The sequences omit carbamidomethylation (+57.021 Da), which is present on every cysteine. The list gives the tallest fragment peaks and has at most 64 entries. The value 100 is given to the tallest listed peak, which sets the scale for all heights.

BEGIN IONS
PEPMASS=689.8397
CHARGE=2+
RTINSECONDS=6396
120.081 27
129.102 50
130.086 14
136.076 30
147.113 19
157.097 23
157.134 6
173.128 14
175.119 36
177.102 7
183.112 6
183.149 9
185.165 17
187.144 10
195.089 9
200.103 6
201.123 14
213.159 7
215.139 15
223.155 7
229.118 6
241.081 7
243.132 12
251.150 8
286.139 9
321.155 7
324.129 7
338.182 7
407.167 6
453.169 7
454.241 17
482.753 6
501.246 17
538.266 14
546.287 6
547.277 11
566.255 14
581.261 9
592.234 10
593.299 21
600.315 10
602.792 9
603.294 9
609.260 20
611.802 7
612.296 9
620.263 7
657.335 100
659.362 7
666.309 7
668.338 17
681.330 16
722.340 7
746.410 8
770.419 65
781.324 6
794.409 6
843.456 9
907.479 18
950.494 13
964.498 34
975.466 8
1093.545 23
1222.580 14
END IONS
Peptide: (carb)-IEEGHIGVYYR - very high, 99%
Modified residues: carbamylation on the N-terminus
Calculated mass: 1377.6677 Da
Matched intensity: 62%
Protein match: Erlin-2 (ERLIN2, O94905)
Residues: 26-36
Protein's organism: Homo sapiens
Neutral mass: 1377.665 Da
Order taken from the database: none
Labelled peaks:
129.102: a1
136.076: imm. Y
157.097: b1
175.119: y1
195.089: internal GH
223.155: internal HI-CO
251.150: internal HI
286.139: b2
321.155: y2-NH3
324.129: internal EGH
338.182: y2
454.241: y7²⁺
482.753: y8²⁺
501.246: y3
538.266: y9-H2O²⁺
547.277: y9²⁺
600.315: y4
602.792: b10²⁺
603.294: b10²⁺ M+1
609.260: b5
611.802: y10²⁺
657.335: y5
681.330: parent-NH3²⁺
722.340: b6
770.419: y6
907.479: y7
964.498: y8
1093.545: y9
1222.580: y10

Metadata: Material from Homo sapiens was analysed. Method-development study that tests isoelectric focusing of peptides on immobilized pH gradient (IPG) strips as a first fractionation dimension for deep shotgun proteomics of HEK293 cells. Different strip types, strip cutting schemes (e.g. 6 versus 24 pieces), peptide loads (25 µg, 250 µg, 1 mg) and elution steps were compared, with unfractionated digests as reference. Recorded for this sample: run type: fraction series; strain: HEK293; material: cells; dose: 250 µg peptide; fraction: 03. Digestion protease: trypsin. Precursor fragmentation: HCD.